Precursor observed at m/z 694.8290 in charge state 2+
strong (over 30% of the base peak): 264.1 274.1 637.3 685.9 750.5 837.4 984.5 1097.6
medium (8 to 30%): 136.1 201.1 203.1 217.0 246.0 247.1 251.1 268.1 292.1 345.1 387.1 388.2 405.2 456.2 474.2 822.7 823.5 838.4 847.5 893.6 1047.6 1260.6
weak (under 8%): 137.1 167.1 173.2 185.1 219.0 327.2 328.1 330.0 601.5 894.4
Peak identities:
| m/z | ion |
|---|---|
| 185.1 | y1 |
| 345.1 | y2 |
| 474.2 | y3 |
| 637.3 | y4 |
| 750.5 | y5 |
| 837.4 | y6 |
| 984.5 | y7 |
| 1097.6 | y8 |
| 1260.6 | y9 |
| 292.1 | b2 |
| 405.2 | b3 |
| 167.1 | y1-H2O |
| 327.2 | y2-H2O |
| 456.2 | y3-H2O |
| 274.1 | b2-H2O |
| 387.1 | b3-H2O |
| 264.1 | a2 |
| 685.9 | prec-H2O²⁺ |
| 136.1 | Imm-Y |
| 838.4 | y6 isotope |
Putative peptide: QYLFSLYEC[+57.0215]R[+10.0083] [high, 99%]
Molecular formula: C57[13C]6H91N11[15N]4O18S; Calculated monoisotopic mass: 1387.6470 Da; Error: -2.6 ppm; Matched intensity: 75%; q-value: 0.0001; Protein's organism: Homo sapiens; Measured neutral mass: 1387.643 Da; Order taken from the database: none

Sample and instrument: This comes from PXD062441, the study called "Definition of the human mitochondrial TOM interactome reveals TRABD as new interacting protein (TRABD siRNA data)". Source organism: Homo sapiens. The sample: strain: HEK293 Flp-In T-REx; material: whole cell lysate; medium: SILAC DMEM high glucose with 10% dialyzed FBS; time: 72 h after siRNA transfection; silac mix: TRABD siRNA versus non-targeting siRNA. Proteolysis was carried out with trypsin. Mass spectrometer Orbitrap Ascend, fragmentation HCD. Fragments were measured at unit resolution, so match them within 0.5 m/z.